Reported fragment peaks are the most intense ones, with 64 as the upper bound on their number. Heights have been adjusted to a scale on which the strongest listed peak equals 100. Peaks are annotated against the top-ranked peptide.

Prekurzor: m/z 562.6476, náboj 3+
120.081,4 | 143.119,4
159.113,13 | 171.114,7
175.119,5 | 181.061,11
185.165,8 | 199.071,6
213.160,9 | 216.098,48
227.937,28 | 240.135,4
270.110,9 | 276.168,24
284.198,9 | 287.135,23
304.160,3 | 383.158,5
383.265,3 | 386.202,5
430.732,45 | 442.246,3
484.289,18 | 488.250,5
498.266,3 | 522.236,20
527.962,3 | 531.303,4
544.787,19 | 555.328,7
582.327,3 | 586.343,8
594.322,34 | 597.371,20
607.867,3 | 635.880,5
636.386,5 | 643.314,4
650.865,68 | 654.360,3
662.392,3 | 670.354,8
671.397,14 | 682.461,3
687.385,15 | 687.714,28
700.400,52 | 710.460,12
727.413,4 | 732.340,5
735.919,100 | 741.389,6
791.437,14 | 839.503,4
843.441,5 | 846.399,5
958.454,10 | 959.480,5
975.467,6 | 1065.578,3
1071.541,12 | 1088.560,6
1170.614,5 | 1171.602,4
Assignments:
| m/z | ion |
|---|---|
| 143.119 | int. AV-CO |
| 171.114 | int. AV |
| 185.165 | int. VL-CO |
| 199.071 | b2-NH3 |
| 213.160 | int. VL |
| 216.098 | b2 |
| 270.110 | b3-NH3 |
| 284.198 | int. AVL |
| 287.135 | b3 |
| 304.160 | y2 |
| 383.265 | int. AVLV |
| 386.202 | b4 |
| 430.732 | y7^2 |
| 442.246 | y3-H2O |
| 488.250 | y8^2 |
| 531.303 | y4 |
| 544.787 | y9^2 |
| 594.322 | y10^2 |
| 643.314 | y5-NH3 |
| 650.865 | y11^2 |
| 700.400 | y12^2 |
| 727.413 | y13-NH3^2 |
| 735.919 | y13^2 |
| 791.437 | y14-NH3^2 |
| 843.441 | y7-NH3 |
| 958.454 | y8-NH3 |
| 1071.541 | y9-NH3 |
| 1088.560 | y9 |
| 1170.614 | y10-NH3 |
Proposed peptides:
1) SQAVLVLDSLEARRE (99%)
Calculated mass: 1684.9108 Da; Precursor error: +6.0 ppm; From protein: Formimidoyltransferase-cyclodeaminase (Ftcd, A0AAX6QSK1); Location: 587-601; Organism: Heterocephalus glaber; Observed mass: 1684.921 Da

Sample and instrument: The study covers Mus musculus and Heterocephalus glaber. Digestion enzyme: trypsin. Instrument: Orbitrap Exploris 480; fragmentation: HCD.